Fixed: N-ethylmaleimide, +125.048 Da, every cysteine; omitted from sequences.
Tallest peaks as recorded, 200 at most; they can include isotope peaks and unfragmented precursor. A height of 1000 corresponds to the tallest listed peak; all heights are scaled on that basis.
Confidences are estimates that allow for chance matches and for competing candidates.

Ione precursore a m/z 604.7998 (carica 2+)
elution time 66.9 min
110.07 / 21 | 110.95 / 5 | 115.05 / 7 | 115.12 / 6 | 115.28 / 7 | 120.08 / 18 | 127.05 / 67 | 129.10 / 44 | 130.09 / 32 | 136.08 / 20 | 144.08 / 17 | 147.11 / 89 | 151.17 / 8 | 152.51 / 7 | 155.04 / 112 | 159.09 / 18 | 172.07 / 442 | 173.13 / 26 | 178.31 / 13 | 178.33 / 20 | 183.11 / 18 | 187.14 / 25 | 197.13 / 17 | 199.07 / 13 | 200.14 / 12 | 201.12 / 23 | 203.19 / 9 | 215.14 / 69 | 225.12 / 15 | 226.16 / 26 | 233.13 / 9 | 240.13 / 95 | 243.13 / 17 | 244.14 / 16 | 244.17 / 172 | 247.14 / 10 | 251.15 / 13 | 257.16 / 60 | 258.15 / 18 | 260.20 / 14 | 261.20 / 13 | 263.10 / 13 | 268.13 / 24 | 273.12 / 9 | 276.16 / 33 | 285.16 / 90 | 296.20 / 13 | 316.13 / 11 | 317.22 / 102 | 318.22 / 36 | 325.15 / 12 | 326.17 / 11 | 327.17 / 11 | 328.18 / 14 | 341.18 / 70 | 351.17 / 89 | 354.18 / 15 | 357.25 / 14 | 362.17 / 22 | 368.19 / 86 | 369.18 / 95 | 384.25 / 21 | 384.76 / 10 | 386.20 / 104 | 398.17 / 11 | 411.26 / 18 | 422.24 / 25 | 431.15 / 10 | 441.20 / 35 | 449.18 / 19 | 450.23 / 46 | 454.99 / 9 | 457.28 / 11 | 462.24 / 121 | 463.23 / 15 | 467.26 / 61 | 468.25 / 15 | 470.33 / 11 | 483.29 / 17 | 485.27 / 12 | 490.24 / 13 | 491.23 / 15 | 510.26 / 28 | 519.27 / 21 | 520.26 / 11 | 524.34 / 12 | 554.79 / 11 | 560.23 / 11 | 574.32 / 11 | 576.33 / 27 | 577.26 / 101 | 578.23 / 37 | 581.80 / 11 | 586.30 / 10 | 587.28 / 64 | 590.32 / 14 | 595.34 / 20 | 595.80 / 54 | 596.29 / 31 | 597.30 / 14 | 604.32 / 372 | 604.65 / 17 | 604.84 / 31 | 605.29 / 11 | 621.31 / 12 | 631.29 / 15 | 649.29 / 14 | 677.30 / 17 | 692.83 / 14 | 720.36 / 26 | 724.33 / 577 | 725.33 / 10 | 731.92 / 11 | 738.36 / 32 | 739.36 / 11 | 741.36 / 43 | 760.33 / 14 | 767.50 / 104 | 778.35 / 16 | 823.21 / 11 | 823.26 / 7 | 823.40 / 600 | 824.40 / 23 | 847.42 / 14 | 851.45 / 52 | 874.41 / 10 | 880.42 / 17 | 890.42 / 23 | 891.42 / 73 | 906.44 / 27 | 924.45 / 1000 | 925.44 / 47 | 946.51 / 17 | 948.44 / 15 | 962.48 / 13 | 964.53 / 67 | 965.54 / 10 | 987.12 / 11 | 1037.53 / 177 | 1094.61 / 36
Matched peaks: 147.11 y1, 276.16 y2, 462.24 y3, 577.26 y4, 724.33 y5, 823.40 y6, 924.45 y7, 1037.53 y8, 519.27 y8++, 172.07 b2, 285.16 b3, 386.20 b4, 485.27 b5, 129.10 y1-H2O, 130.09 y1-NH3, 258.15 y2-H2O, 560.23 y4-NH3, 906.44 y7-H2O, 510.26 y8-H2O++, 155.04 b2-NH3, 268.13 b3-NH3, 368.19 b4-H2O, 369.18 b4-NH3, 467.26 b5-H2O, 468.25 b5-NH3, 144.08 a2, 257.16 a3, 457.28 a5, 595.80 parent-H2O++, 596.29 parent-NH3++, 173.13 TV-CO internal, 183.11 TV-H2O internal, 187.14 IT-CO internal, 197.13 IT-H2O internal, 201.12 TV internal, 215.14 IT internal, 247.14 VF internal, 263.10 FD internal, 316.13 WE internal, 362.17 VFD internal, 431.15 DWE internal, 449.18 FDW internal, 578.23 FDWE internal, 120.08 immonium F, 159.09 immonium W, 725.33 y5 M+1, 824.40 y6 M+1, 925.44 y7 M+1
Leading candidate: GNITVFDWEK - confident
PTMs: none
Chemical formula: C56H81N13O17
Monoisotopic mass: 1207.5873 Da
Share of listed intensity explained: 64%
Bonds covered: 8 of 9
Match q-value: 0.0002
Observed mass: 1207.585 Da
Residues the ladder does not order: G1-N2

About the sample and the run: Species listed for the study: Yarrowia lipolytica and Rhodotorula toruloides. Sample details: strain: IFO0880; material: cells; method: label-free data-dependent acquisition, Orbitrap Fusion Lumos. The digestion used trypsin. Fragmentation was done with HCD.